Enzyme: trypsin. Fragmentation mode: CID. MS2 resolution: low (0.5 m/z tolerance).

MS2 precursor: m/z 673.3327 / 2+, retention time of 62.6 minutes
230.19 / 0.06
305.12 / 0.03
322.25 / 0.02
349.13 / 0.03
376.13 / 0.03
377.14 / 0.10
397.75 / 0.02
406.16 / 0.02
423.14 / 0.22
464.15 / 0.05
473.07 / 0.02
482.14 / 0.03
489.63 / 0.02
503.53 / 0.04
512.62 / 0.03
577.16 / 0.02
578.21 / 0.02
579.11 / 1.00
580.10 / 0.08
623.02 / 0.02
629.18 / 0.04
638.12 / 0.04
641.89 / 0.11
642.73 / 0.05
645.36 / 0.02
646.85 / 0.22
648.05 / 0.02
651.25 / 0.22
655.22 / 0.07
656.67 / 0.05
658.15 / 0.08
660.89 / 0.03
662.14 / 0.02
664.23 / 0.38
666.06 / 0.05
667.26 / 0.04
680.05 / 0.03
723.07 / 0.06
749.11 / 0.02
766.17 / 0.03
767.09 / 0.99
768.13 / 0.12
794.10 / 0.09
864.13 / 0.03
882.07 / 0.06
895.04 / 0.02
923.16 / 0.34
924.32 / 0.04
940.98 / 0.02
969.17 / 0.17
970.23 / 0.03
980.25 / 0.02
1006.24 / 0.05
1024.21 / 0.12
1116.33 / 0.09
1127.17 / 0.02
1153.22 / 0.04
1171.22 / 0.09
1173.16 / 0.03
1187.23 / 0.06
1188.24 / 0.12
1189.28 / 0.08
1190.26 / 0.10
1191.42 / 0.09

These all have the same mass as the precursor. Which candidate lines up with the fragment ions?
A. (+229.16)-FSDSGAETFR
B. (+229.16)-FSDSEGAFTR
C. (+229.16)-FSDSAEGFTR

Best fit: A
Matches (b and y ions) = 16 for A, 11 for B and 12 for C.

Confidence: 99%
Assigned peaks:
a1: 349.13
b1: 377.14
y3: 423.14
b2: 464.15
b3: 579.11
b3 iso1: 580.10
a4: 638.12
y6-H2O: 662.14
prec-H2O 2+: 664.23
b4: 666.06
y6: 680.05
b5: 723.07
y7-H2O: 749.11
a6: 766.17
y7: 767.09
y7 iso1: 768.13
b6: 794.10
y8-H2O: 864.13
y8: 882.07
b7: 923.16
b7 iso1: 924.32
y9: 969.17
y9 iso1: 970.23
b8-H2O: 1006.24
b8: 1024.21
b9-H2O: 1153.22
b9: 1171.22